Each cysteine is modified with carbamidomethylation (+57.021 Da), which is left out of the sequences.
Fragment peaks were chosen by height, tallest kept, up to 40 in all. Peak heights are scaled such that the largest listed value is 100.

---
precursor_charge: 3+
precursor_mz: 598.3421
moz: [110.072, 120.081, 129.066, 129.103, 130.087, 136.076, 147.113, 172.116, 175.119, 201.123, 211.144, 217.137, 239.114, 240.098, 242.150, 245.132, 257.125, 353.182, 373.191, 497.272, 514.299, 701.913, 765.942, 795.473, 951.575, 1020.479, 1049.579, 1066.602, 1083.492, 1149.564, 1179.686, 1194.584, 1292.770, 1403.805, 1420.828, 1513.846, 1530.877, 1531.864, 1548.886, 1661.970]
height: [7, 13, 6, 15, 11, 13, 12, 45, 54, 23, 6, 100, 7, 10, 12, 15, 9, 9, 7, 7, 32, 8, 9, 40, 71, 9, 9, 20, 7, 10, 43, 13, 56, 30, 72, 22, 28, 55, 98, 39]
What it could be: {"MLQQLIDRPALPLER": "99%"}
Mods: none; Molecular formula: C79H137N23O22S; Precursor mass error: +0.9 ppm; Cleavages seen: 10 of 14; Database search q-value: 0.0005; Species: Spodoptera frugiperda; Precursor neutral mass: 1792.004 Da; Cleavage: one end was not made by the enzyme
Marked peaks:
* 217.137 = a_2
* 1548.886 = y_13
* 1420.828 = y_12
* 951.575 = y_8
* 1292.770 = y_11
* 1531.864 = y_13-NH3
* 175.119 = y_1
* 1179.686 = y_10
* 795.473 = y_7
* 1661.970 = y_14
* 514.299 = y_4
* 1403.805 = y_12-NH3
* 1530.877 = y_13-H2O
* 1066.602 = y_9
* 245.132 = b_2
* 242.150 = internal LQ
* 765.942 = y_13-H2O++
* 257.125 = internal QQ
* 1049.579 = y_9-NH3
* 701.913 = y_12-H2O++
* 373.191 = b_3
* 497.272 = y_4-NH3
* 211.144 = internal LP

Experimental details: Organisms in this study: Spodoptera frugiperda and Trichoplusia ni. Proteins were cut into peptides with trypsin. These are deconvoluted peaks, so an ion of higher charge, the precursor included, can appear at its 1+ m/z.